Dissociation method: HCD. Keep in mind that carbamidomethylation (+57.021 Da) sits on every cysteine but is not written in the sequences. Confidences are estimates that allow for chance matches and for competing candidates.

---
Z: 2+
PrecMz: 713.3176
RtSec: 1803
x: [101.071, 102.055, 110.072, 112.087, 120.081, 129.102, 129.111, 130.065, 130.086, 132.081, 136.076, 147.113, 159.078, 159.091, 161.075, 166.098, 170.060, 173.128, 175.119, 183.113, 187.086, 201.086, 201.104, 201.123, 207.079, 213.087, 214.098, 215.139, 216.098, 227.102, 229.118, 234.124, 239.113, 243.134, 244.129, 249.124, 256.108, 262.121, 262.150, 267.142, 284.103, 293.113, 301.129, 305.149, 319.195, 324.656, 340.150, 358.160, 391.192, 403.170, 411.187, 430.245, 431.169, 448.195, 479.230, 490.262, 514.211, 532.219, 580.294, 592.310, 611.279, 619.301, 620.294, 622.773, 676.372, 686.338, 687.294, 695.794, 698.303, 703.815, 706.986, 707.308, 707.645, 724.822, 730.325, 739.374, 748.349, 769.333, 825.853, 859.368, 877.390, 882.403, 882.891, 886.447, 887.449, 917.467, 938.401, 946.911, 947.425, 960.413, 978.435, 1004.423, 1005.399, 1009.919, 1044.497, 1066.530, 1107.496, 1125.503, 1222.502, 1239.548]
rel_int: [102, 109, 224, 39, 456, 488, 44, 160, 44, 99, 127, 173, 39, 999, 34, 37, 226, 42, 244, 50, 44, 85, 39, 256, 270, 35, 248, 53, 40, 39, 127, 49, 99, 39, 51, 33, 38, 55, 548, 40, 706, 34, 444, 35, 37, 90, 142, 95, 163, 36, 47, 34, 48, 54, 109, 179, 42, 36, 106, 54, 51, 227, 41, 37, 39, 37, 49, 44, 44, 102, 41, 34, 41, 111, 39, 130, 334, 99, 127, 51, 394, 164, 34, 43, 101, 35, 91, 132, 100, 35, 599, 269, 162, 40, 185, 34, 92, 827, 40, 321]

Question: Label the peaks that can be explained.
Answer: y_1 +R = 175.119 | y_3 +SE = 391.192 | y_4 +V = 490.262 | y_5 +E = 619.301 | y_6 +E = 748.349 | y_7 +E = 877.390 | y_8 +T = 978.435 | y_9 +F = 1125.503 | y_10 +N = 1239.548 | b_2 +WN = 301.129 | b_3 +F = 448.195 | y_9-H2O = 1107.496 | y_10-H2O(2+) = 611.279 | b_2-NH3 = 284.103 | b_3-NH3 = 431.169 | b_4-NH3 = 532.219 | int EV-CO = 201.123 | int EV = 229.118 | int FT = 249.124 | int EEV-H2O = 340.150 | int EEV = 358.160 | imm. E = 102.055 | imm. R-NH3 = 112.087 | imm. F = 120.081 | imm. W = 159.091

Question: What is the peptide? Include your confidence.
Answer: WNFTEEEVSER
Confidence: 99%